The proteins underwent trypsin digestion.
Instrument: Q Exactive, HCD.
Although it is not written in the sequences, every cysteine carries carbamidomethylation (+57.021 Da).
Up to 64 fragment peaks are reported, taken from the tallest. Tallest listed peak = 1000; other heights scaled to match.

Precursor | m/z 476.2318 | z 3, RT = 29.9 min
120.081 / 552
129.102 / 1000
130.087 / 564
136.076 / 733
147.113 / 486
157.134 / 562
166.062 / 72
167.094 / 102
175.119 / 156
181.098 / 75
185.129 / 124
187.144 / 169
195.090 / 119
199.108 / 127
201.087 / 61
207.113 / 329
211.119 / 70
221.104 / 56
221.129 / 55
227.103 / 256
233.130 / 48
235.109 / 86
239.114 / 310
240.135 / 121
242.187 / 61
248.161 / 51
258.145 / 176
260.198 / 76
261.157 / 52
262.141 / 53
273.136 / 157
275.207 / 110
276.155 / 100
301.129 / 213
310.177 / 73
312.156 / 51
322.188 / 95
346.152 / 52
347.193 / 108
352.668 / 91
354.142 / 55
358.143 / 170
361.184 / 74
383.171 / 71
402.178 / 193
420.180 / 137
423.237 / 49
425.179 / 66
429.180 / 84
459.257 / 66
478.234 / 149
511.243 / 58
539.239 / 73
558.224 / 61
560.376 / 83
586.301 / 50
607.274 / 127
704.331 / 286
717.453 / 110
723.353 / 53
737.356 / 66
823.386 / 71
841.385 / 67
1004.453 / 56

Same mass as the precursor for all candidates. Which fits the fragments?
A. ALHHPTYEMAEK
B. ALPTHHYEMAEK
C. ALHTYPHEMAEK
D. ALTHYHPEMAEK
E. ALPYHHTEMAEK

Option D, ALTHYHPEMAEK. Totals of matched b and y ions: 7 for A, 6 for B, 11 for C, 13 for D and 6 for E.

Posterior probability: 99%
Peak labels:
- y1-H2O, 129.102
- y1-NH3, 130.087
- Imm-Y, 136.076
- y1, 147.113
- a2, 157.134
- b2, 185.129
- y2-H2O, 258.145
- y2, 276.155
- y3, 347.193
- y6^2, 352.668
- int. PEM, 358.143
- int. THY, 402.178
- b4, 423.237
- int. PEMA, 429.180
- y4, 478.234
- int. THYH, 539.239
- int. PEMAE, 558.224
- b5, 586.301
- y5, 607.274
- y6, 704.331
- b6, 723.353
- y7-H2O, 823.386
- y7, 841.385
- y8, 1004.453